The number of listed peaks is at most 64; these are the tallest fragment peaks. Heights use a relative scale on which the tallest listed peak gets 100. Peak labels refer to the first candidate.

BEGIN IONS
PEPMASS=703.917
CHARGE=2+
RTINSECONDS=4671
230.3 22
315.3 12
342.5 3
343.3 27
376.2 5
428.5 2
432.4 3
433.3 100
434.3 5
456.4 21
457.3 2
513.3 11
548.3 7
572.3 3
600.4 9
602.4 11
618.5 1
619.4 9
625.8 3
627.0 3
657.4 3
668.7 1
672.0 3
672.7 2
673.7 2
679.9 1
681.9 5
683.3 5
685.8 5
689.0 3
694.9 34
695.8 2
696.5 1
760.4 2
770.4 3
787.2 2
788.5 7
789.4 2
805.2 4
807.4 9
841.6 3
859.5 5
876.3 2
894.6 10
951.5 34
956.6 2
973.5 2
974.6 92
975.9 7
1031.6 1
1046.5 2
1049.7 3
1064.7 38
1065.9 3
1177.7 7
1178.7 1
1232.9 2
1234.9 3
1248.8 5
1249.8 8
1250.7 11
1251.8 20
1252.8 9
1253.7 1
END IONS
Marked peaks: 315.3 (a1) | 343.3 (b1) | 376.2 (y1) | 428.5 (a2) | 433.3 (y2) | 434.3 (y2 iso1) | 456.4 (b2) | 457.3 (b2 iso1) | 513.3 (b3) | 548.3 (y3) | 572.3 (a4) | 600.4 (b4) | 602.4 (y4-NH3) | 619.4 (y4) | 683.3 (b5-H2O) | 694.9 (precursor-H2O(2+)) | 760.4 (a6) | 770.4 (b6-H2O) | 788.5 (b6) | 807.4 (y6) | 841.6 (b7-H2O) | 859.5 (b7) | 894.6 (y7) | 951.5 (y8) | 956.6 (b8-H2O) | 974.6 (b8) | 1031.6 (b9) | 1046.5 (y9-H2O) | 1064.7 (y9)
Best hit: (+229.16)-ILGSTSADGK(+229.16) [secure]
Modified residues: a TMT 6/10/11-plex tag on the N-terminus and a TMT 6/10/11-plex tag on K10
Chemical formula: C55[13C]8H109N13[15N]2O20
Calculated mass: 1405.8182 Da
Bond coverage: 8 of 9
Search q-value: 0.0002
Precursor neutral mass: 1405.819 Da
Stretches of unproven order: T5-S6

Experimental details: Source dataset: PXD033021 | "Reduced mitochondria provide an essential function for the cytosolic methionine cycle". Source species: Paratrimastix pyriformis. Recorded for this sample: material: cells; tmt channels: differential centrifugation subcellular fractions (LOPIT). Digestion: trypsin. Data were collected with CID fragmentation on Orbitrap Fusion. Low-resolution MS/MS; allow 0.5 m/z on fragment masses.